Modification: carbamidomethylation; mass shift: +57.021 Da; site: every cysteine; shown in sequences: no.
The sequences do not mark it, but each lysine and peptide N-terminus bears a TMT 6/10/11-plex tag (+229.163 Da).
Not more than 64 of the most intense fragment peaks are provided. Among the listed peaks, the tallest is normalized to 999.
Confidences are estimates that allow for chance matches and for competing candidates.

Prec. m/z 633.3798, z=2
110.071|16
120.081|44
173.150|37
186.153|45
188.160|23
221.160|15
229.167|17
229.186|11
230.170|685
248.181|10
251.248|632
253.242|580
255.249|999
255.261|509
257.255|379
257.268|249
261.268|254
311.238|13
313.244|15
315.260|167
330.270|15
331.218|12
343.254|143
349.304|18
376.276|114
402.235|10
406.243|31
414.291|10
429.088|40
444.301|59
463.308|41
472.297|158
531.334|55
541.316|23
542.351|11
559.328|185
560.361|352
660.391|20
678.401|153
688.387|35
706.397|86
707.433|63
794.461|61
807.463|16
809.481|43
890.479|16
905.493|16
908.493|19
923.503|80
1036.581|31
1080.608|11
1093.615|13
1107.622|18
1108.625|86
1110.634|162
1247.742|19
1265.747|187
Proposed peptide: IESFPSK
Confidence: very strong
Error: +1.4 ppm
Explained intensity: 38%
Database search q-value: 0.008
Organism: Cyprinodon variegatus
Residues whose order the peaks leave open: none
Assignments: immonium F at 120.081; whole tag at 230.170; a1 at 315.260; b1 at 343.254; y1 at 376.276; a2 at 444.301; y2 at 463.308; b2 at 472.297; a3 at 531.334; b3-18 at 541.316; y3-18 at 542.351; b3 at 559.328; y3 at 560.361; a4 at 678.401; b4-18 at 688.387; b4 at 706.397; y4 at 707.433; y5 at 794.461; b6 at 890.479; y6-18 at 905.493; y6 at 923.503; precursor at 1265.747

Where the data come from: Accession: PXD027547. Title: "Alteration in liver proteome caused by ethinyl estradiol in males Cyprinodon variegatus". Sample species: Cyprinodon variegatus. Sample details: run type: fraction series; material: liver; sex: male; TMT mix: 5 ethinyl estradiol 100 ng/L pools and 5 solvent control (DMSO) pools; time: 7 days exposure. Protease: trypsin. Data acquired on LTQ Orbitrap Elite.